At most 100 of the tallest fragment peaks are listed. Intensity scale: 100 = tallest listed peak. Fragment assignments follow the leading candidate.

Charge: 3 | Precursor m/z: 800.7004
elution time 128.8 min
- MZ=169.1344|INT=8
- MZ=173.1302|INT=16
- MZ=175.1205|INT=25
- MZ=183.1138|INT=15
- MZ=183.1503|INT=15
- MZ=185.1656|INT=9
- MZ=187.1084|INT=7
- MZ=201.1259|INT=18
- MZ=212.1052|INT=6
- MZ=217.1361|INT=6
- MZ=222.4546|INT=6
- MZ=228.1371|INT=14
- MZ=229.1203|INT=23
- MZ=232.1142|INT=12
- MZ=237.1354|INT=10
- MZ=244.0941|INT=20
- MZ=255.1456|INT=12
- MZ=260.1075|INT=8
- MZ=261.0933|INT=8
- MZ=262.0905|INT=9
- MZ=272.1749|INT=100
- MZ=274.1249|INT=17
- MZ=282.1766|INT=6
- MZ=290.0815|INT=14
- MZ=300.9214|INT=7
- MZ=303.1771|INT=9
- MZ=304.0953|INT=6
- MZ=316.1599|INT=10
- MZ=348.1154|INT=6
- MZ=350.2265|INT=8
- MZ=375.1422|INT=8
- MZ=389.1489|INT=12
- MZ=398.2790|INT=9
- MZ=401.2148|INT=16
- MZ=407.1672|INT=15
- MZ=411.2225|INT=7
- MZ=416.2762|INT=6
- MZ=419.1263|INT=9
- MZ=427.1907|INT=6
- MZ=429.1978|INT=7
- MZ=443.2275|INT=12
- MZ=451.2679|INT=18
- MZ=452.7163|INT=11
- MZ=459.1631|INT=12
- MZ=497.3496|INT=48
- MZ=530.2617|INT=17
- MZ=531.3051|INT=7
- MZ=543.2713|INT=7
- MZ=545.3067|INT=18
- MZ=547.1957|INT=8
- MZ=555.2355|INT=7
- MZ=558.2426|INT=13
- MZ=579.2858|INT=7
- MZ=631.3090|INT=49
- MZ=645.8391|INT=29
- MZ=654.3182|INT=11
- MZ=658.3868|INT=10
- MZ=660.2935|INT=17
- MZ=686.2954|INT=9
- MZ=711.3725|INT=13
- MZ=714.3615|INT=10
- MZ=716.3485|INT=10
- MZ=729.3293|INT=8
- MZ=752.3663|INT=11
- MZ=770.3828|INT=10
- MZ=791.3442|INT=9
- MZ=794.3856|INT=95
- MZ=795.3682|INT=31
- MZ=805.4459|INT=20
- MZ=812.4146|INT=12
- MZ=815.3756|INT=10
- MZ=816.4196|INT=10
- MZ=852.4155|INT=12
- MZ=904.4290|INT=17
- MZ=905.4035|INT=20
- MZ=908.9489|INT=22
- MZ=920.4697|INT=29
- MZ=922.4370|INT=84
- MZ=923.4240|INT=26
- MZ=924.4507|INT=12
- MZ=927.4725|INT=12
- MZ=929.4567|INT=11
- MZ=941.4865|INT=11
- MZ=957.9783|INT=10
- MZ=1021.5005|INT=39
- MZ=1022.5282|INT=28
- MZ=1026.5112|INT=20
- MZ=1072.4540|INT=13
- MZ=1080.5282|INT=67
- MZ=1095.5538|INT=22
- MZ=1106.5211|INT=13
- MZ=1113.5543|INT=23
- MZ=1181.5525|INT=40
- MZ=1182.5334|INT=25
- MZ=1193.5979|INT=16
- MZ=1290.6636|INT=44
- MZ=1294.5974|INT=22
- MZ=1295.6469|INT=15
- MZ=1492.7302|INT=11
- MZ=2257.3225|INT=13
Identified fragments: 175.1205 y1, 272.1749 y2, 401.2148 y3, 530.2617 y4, 631.3090 y5, 316.1599 y5 2+, 794.3856 y6, 922.4370 y7, 1021.5005 y8, 1181.5525 y9, 1294.5974 y10, 304.0953 b3, 419.1263 b4, 547.1957 b5, 255.1456 y2-NH3, 904.4290 y7-H2O, 905.4035 y7-NH3, 452.7163 y7-H2O 2+
Best match: GDMDQIMESVLC[Carbamidomethyl]VQYTEEPR, very strong
Theoretical neutral mass: 2399.0443 Da
Share of listed intensity explained: 33%
Bond coverage: 13 of 19
Protein match: DnaJ homolog subfamily C member 9 (DNAJC9, Q8WXX5)
Residues: 139-158
Taxon: Homo sapiens
Observed mass: 2399.079 Da
Order taken from the database: G1-M3, I6-V10

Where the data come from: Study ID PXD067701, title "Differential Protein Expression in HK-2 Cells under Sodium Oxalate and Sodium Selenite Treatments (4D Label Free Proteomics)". The sample comes from Homo sapiens. Conditions of this sample: strain: HK-2; material: cells. Proteolytic enzyme: trypsin. Measured on Q Exactive (HCD).